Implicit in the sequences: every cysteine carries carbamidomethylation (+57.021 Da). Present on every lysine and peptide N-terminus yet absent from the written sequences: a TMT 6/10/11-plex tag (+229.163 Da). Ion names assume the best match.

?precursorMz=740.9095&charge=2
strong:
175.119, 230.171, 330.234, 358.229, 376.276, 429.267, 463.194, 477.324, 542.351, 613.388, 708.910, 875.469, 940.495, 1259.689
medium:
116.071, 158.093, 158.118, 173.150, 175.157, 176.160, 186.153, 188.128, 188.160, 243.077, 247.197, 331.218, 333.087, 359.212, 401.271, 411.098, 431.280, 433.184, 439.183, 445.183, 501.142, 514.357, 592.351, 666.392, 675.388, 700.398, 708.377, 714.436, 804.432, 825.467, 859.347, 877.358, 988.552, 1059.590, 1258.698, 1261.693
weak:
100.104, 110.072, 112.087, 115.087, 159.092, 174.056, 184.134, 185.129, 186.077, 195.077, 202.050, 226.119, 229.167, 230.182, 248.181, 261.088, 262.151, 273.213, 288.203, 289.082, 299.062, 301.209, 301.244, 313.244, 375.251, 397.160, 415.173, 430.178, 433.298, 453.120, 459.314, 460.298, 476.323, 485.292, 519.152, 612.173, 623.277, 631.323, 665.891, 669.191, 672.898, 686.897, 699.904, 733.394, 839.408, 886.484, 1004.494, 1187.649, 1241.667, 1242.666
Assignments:
mz,ion
230.17,whole tag
330.23,a1
358.23,b1
376.28,y1
401.27,a2
429.27,b2
459.31,y2-H2O
460.30,y2-NH3
477.32,y2
514.36,a3
542.35,b3
592.35,y3
613.39,b4
675.39,y4-CH4SO
708.91,precursor-CH4SO 2+
804.43,y5-CH4SO
825.47,b6-CH4SO
875.47,y6-CH4SO
940.50,b7-CH4SO
988.55,y7-CH4SO
1004.49,b7
1059.59,y8-CH4SO
Proposed sequence: QALAEM(+15.99)DTK
Est. probability: 0.99
Elemental formula: C57[13C]8H111N13[15N]2O21S
Explained intensity: 57%
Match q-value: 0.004
Protein match: Dystonin (Dst, Q91ZU6)
Location: 4528-4536
Organism: Mus musculus
Observed mass: 1479.804 Da
Residues the ladder does not order: E5-M6

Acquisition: Organism(s): Mus musculus. Proteolysis was carried out with trypsin. Acquired on Q Exactive with HCD.